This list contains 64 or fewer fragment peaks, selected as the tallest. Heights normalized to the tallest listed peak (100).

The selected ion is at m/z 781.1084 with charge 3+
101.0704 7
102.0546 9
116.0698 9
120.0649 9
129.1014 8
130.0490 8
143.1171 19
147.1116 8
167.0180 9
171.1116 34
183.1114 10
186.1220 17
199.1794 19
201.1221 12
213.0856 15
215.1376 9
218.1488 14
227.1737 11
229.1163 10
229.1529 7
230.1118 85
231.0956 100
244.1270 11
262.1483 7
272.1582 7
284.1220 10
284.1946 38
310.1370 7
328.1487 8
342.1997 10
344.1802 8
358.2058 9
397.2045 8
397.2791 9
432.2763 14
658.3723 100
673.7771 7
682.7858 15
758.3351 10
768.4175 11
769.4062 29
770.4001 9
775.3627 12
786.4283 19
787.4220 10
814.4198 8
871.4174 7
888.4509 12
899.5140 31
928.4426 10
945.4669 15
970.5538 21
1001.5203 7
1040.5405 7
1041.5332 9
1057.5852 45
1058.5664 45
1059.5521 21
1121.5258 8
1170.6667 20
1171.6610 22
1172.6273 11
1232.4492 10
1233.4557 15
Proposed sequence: AVLITNSDMLILSALQPETIAK
Chance of being right: 0.99
Modified residues: none
Precursor mass error: +2.5 ppm
Intensity explained: 63%
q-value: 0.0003
Protein match: Putative regulatory protein GXM18_04135 (GXM18_04135, A0ABX6J3T6)
Species: Blautia producta
Observed mass: 2340.303 Da
Residues whose order the peaks leave open: A1-V2, T5-D8, P17-E18, T19-I20
Fragment annotation:
| m/z | ion |
|---|---|
| 147.1116 | y1 |
| 218.1488 | y2 |
| 432.2763 | y4 |
| 658.3723 | y6 |
| 786.4283 | y7 |
| 899.5140 | y8 |
| 970.5538 | y9 |
| 1057.5852 | y10 |
| 1170.6667 | y11 |
| 171.1116 | b2 |
| 284.1946 | b3 |
| 397.2791 | b4 |
| 814.4198 | b8 |
| 945.4669 | b9 |
| 129.1014 | y1-H2O |
| 201.1221 | y2-NH3 |
| 272.1582 | y5-H2O^2 |
| 768.4175 | y7-H2O |
| 769.4062 | y7-NH3 |
| 928.4426 | b9-NH3 |
| 1040.5405 | b10-H2O |
| 1041.5332 | b10-NH3 |
| 143.1171 | a2 |
| 199.1794 | internal LI-CO |
| 213.0856 | internal ET-H2O |
| 215.1376 | internal IT |
| 227.1737 | internal LI |
| 231.0956 | internal ET |
| 310.1370 | internal PET-H2O |
| 328.1487 | internal PET |
| 344.1802 | internal ETI |
| 101.0704 | immonium Q |
| 102.0546 | immonium E |
| 1171.6610 | y11 M+1 |

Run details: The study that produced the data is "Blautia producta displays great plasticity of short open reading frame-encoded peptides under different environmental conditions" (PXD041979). Sample from Blautia producta ATCC 27340 = DSM 2950. Sample conditions: strain: DSM 2950; genome: CP039126; material: cells; time: exponential phase; medium: YCFA; extract: low-molecular-weight fraction, basic depletion (ACN/TEAB). The enzyme used for digestion was trypsin. Fragment ions were generated by HCD.